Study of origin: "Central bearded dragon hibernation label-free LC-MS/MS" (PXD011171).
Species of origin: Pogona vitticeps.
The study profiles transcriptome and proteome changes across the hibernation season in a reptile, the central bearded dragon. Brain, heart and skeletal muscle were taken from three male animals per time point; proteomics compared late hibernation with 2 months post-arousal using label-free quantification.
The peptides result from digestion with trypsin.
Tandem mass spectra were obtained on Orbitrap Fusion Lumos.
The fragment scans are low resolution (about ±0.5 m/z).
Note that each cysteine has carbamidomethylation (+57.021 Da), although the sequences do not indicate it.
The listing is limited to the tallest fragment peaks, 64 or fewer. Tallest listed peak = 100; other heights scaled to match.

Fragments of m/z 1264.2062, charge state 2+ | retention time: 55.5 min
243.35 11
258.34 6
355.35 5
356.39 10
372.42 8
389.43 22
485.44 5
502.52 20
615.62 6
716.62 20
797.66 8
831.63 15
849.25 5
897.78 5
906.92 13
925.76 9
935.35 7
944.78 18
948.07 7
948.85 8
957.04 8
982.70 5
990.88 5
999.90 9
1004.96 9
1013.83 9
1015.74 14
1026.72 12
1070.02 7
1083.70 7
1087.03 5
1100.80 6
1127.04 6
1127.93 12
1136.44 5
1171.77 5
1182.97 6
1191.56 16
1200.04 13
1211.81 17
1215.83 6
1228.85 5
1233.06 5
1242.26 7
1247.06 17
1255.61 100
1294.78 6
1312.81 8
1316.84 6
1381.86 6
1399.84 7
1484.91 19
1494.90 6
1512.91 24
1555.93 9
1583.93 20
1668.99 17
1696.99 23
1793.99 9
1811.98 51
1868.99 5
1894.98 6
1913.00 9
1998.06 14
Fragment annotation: precursor-H2O++ 1255.61, b17 1811.98, b14 1512.91, b16 1696.99, y3 389.43, y6 716.62, b15 1583.93, y4 502.52, y14-NH3 or a14 1484.91, y8 944.78, b11 1211.81, y7 831.63, y9 1015.74, y22++ 1200.04, b17++ 906.92, b9 1026.72, b2 243.35, b3 356.39, b18 1913.00, b17-H2O 1793.99, b19++ 1013.83, b8 925.76, b12 1312.81, b7 797.66, y3-NH3 372.42, b10 1083.70, y17-H2O++ 935.35, b13 1399.84, y5 615.62, b18-H2O 1894.98, y12 1316.84, b14-H2O 1494.90, b13-H2O 1381.86, y2-NH3 258.34, y11 1215.83, b12-H2O 1294.78, y20++ 1087.03, b16++ 849.25, y4-NH3 485.44
Leading candidate: ELIIGDRQTGKTSIAIDTIINQK
Probability: 99%
Chemical formula: C109H191N31O37
Matched intensity: 73%
Bonds covered: 17 of 22
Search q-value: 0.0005
Species: Pogona vitticeps
Measured neutral mass: 2526.398 Da
Order taken from the database: I4-R7, N21-K23